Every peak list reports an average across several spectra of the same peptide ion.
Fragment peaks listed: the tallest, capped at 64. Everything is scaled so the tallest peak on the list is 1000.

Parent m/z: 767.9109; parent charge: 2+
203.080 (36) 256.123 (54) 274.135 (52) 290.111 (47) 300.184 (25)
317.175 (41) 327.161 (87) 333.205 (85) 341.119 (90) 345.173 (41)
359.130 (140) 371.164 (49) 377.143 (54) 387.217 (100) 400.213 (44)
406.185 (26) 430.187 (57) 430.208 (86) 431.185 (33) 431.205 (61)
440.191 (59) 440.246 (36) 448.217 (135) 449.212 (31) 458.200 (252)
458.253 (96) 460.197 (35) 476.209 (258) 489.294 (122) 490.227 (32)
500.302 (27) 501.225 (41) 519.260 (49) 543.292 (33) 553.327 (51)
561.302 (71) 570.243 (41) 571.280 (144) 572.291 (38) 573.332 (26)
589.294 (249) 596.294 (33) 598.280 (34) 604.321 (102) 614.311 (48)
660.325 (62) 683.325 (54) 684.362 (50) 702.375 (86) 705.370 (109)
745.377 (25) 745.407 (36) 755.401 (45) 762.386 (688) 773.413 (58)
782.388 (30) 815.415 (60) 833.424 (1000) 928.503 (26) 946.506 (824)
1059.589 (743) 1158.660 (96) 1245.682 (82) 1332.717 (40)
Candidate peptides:
1) MASSVIIAGTDGVSVK (0.99)
Calculated mass: 1533.8072 Da
Matched intensity: 81%
Bonds covered: 11 of 15
Residues whose order the peaks leave open: M1-A2, G12-V13, S14-K16
Identified fragments:
b2	203.080
internal SSV-H2O	256.123
internal SSV	274.135
b3	290.111
internal SVI	300.184
y3	333.205
internal ASSV	345.173
b4-H2O	359.130
b4	377.143
internal SSVI	387.217
a5	448.217
b5-H2O	458.200
b5	476.209
y5	489.294
a6	561.302
b6-H2O	571.280
b6-H2O 13C	572.291
b6	589.294
y6	604.321
b7-H2O	684.362
b7	702.375
y7	705.370
a8	745.407
b8-H2O	755.401
y8	762.386
b8	773.413
y9-H2O	815.415
y9	833.424
y10-H2O	928.503
y10	946.506
y11	1059.589
y12	1158.660
y13	1245.682
y14	1332.717

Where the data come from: The sample comes from Zea mays. Fragmentation | CID.